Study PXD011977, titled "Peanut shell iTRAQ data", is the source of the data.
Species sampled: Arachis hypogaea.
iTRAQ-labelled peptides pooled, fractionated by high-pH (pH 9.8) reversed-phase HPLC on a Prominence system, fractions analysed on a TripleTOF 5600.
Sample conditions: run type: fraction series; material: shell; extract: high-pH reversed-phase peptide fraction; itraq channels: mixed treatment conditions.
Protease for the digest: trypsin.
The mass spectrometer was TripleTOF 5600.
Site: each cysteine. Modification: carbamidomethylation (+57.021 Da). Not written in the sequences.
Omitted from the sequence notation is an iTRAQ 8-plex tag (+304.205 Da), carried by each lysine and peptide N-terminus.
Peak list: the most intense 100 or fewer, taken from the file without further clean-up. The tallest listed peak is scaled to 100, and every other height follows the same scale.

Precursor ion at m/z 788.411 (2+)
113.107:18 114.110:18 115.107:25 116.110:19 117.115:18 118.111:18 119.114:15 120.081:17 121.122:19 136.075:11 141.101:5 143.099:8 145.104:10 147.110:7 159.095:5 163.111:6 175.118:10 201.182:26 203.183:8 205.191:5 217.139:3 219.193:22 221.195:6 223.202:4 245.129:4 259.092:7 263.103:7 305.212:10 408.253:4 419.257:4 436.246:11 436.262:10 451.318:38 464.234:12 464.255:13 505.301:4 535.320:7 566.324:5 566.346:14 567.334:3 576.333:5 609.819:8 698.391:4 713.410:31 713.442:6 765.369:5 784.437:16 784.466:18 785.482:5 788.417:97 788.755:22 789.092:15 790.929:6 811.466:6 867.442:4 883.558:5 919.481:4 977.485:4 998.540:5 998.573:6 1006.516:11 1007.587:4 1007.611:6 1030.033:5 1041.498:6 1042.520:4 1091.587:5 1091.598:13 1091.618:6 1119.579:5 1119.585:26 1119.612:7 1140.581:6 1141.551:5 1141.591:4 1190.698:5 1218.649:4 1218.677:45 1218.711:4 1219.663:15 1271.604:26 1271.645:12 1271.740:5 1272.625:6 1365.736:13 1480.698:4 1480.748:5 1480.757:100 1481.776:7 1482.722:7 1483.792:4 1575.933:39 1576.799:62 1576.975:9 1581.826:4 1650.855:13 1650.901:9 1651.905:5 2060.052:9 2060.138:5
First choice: MVYIWDTTSR (90%)
Chemical formula: C64[13C]7H110N17[15N]O20S; Theoretical neutral mass: 1574.8070 Da; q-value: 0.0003; Protein match: Uncharacterized protein (Ahy_A06g029105, A0A445CSB3); Position in protein: 297-306; Organism: Arachis hypogaea; Precursor neutral mass: 1574.807 Da
Peak assignments:
m/z 175.118: y(1) +R
m/z 464.255: y(4) +TTS
m/z 1041.498: y(8)
m/z 1140.581: y(9) +V
m/z 436.246: b(1) +M
m/z 535.320: b(2) +V
m/z 698.391: b(3) +Y
m/z 811.466: b(4) +I
m/z 408.253: a(1)
m/z 136.075: immonium Y
m/z 305.212: intact tag
m/z 113.107: tag reporter
m/z 114.110: tag reporter
m/z 115.107: tag reporter
m/z 116.110: tag reporter
m/z 117.115: tag reporter
m/z 118.111: tag reporter
m/z 119.114: tag reporter
m/z 121.122: tag reporter
m/z 1141.591: y(9) M+1
Likely interfering peptide: AEREESLVFDVAFDK, 3+, precursor 788.43. Ions: y(1) 451.318, y(2) 566.346, y(3) 713.410, b(5) 919.481, y(6) 998.540, b(7) 1119.585, b(9) 1365.736, b(10) 1480.757, b(12) 1650.855